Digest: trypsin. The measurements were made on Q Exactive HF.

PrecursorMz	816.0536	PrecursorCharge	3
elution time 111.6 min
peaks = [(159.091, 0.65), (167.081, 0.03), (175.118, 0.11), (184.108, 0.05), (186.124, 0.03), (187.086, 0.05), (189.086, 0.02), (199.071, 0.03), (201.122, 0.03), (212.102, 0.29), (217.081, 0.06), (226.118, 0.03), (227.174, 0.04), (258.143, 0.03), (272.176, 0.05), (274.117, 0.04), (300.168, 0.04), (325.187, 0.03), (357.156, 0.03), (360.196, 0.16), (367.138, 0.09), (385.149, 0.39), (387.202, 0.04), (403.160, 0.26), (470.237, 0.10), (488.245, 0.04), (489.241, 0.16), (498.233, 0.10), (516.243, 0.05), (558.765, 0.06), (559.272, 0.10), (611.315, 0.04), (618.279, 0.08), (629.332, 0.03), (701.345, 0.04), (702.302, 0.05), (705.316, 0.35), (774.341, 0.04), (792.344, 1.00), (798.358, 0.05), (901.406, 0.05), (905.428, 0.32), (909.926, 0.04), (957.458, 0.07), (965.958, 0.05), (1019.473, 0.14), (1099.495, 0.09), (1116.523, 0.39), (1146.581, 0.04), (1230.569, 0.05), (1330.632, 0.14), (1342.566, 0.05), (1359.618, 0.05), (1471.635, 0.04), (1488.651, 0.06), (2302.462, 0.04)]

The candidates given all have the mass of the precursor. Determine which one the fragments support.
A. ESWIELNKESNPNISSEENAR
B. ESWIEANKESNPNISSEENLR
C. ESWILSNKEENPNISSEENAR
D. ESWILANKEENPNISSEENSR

C fits best. Count the b and y ions that match: 16 for A, 5 for B, 19 for C and 6 for D.

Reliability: 0.99
Peaks accounted for:
175.118 → y1
360.196 → y3
489.241 → y4
618.279 → y5
705.316 → y6
792.344 → y7
905.428 → y8
1019.473 → y9
1116.523 → y10
558.765 → y10++
1230.569 → y11
1359.618 → y12
1488.651 → y13
965.958 → y17++
217.081 → b2
403.160 → b3
516.243 → b4
629.332 → b5
1330.632 → b11
774.341 → y7-H2O
1099.495 → y10-NH3
1471.635 → y13-NH3
199.071 → b2-H2O
385.149 → b3-H2O
498.233 → b4-H2O
611.315 → b5-H2O
189.086 → a2
488.245 → a4
184.108 → int(NP-CO)
201.122 → int(LS)
212.102 → int(NP)
227.174 → int(IL)
258.143 → int(KE)
272.176 → int(WI-CO)
274.117 → int(SW)
300.168 → int(WI)
325.187 → int(PNI)
387.202 → int(SWI)
159.091 → immonium W